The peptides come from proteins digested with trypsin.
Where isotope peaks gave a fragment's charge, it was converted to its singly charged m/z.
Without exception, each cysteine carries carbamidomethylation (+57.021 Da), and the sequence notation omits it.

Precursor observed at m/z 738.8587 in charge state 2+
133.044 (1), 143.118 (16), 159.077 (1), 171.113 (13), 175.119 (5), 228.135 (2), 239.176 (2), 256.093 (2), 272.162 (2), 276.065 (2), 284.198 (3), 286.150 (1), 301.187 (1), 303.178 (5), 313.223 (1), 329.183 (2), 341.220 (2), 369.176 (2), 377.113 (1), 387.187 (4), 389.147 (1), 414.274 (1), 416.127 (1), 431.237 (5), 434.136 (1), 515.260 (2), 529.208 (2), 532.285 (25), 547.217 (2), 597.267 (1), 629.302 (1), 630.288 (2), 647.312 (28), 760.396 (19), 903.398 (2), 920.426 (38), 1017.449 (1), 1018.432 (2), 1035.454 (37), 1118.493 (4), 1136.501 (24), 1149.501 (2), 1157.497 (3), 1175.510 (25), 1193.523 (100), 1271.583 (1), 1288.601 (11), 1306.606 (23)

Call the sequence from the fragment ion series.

With a charge of 2+, the precursor at m/z 738.8587 amounts to 1475.703 Da as a neutral molecule.

With water plus a proton (19.018) as the starting point, the y ladder from the C-terminus reads:
y1 175.119: +156.101 = R
y2 303.178: +128.059 = Q
y3 431.237: +128.059 = Q
y4 532.285: +101.048 = T
y5 647.312: +115.027 = D
y6 760.396: +113.084 = L/I
y7 920.426: +160.030 = C(+57.02)
y8 1035.454: +115.028 = D
y9 1136.501: +101.047 = T
y10 1193.523: +57.022 = G
y11 1306.606: +113.083 = L/I
Step from the last y ion to MH+: 170.10 = a gap that fits A + V, or G + L/I (order open)

b ions: N-terminus first, starting mass one proton (1.007):
b2 171.113: +170.106 = a gap that fits A + V, or G + L/I (order open)
b3 284.198: +113.085 = L/I
b4 341.220: +57.022 = G

These steps get as far as {170.106}LGTDCLDTQQR, leaving the gaps open. Mass does not tell L from I, so L stands for either.

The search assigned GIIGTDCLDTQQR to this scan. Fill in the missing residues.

170.106: GI, 170.106 by calculation
The whole peptide comes to 1475.704 Da, against 1475.703 measured.

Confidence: 99%
Fragment assignments: 133.04 imm C(cam), 143.12 a2, 159.08 int. GT, 171.11 b2, 175.12 y1, 272.16 int. IGT, 276.07 int. DC, 284.20 b3, 286.15 y2-NH3, 303.18 y2, 313.22 a4, 341.22 b4, 377.11 int. TDC, 387.19 int. IGTD, 389.15 int. DCL, 431.24 y3, 434.14 int. GTDC, 515.26 y4-NH3, 532.29 y4, 597.27 y10^2, 629.30 y5-H2O, 630.29 y5-NH3, 647.31 y5, 760.40 y6, 903.40 y7-NH3, 920.43 y7, 1017.45 y8-H2O, 1018.43 y8-NH3, 1035.45 y8, 1118.49 y9-H2O, 1136.50 y9, 1175.51 y10-H2O, 1193.52 y10, 1288.60 y11-H2O, 1306.61 y11